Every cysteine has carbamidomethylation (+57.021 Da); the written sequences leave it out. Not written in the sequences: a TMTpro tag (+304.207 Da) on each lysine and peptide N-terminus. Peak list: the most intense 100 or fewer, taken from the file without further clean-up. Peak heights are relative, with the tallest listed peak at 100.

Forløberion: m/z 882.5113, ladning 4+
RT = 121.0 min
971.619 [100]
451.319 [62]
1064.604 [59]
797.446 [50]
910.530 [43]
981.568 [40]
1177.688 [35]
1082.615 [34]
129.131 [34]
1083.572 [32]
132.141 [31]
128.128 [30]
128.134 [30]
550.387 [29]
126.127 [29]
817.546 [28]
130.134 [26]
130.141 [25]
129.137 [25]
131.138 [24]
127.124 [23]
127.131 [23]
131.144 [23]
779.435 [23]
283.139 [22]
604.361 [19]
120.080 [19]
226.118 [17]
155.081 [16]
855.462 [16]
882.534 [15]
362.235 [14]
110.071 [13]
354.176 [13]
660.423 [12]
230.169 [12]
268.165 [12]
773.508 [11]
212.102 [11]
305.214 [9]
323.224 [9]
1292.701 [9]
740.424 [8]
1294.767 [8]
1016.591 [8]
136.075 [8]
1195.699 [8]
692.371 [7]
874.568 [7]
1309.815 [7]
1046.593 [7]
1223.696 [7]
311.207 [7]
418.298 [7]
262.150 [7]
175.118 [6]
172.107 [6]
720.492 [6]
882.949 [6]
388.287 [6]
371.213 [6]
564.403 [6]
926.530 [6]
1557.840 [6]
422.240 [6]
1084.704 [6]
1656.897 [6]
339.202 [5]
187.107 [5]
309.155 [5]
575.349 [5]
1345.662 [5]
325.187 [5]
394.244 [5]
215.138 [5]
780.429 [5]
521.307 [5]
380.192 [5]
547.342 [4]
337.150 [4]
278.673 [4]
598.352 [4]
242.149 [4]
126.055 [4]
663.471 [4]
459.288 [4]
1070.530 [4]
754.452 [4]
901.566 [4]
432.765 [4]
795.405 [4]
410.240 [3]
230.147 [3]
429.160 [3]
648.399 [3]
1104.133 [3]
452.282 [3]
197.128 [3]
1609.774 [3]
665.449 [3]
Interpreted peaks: 451.319 y1, 550.387 y2, 663.471 y3, 720.492 y4, 817.546 y5, 874.568 y6, 971.619 y7, 1084.704 y8, 1309.815 y11, 362.235 b1, 459.288 b2, 740.424 b5, 797.446 b6, 910.530 b7, 981.568 b8, 1082.615 b9, 1195.699 b10, 1294.767 b11, 779.435 b6-18, 1064.604 b9-18, 1177.688 b10-18, 882.534 a7, 155.081 internal PG, 187.107 internal VS, 197.128 internal TL-18, 212.102 internal GPG, 215.138 internal TL, 226.118 internal GAP, 242.149 internal GIA, 268.165 internal LPG, 283.139 internal PGQ, 309.155 internal PGPG, 325.187 internal GPGL, 339.202 internal PGAL, 354.176 internal APGQ, 422.240 internal PGPGL, 521.307 internal PGPGLV, 305.214 tag ion, 126.127 reporter ion, 127.124 reporter ion, 127.131 reporter ion, 128.128 reporter ion, 128.134 reporter ion, 129.131 reporter ion, 129.137 reporter ion, 130.134 reporter ion, 130.141 reporter ion, 131.138 reporter ion, 131.144 reporter ion, 132.141 reporter ion
Rank 1: GPPPSGIATLVSGIAGGGAPGQAPGALPGPGLVK, almost certain, 99%
Mods: only the fixed ones
Mass error: -0.2 ppm
Bonds covered: 18 of 33
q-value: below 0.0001
Neutral mass: 3526.016 Da
Order taken from the database: P3-S5, S12-A23, P24-A26

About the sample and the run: Origin (species): Mus musculus. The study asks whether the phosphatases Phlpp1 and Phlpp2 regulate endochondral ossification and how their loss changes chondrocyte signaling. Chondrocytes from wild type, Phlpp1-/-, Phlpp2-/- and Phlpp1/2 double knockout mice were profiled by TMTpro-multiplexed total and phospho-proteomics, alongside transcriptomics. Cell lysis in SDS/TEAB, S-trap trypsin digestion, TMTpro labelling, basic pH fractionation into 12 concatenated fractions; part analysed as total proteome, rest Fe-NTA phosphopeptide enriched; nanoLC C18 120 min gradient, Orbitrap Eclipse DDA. The sample: material: chondrocytes; extract: total protein (unenriched); fraction: 09. The proteins were cleaved with trypsin.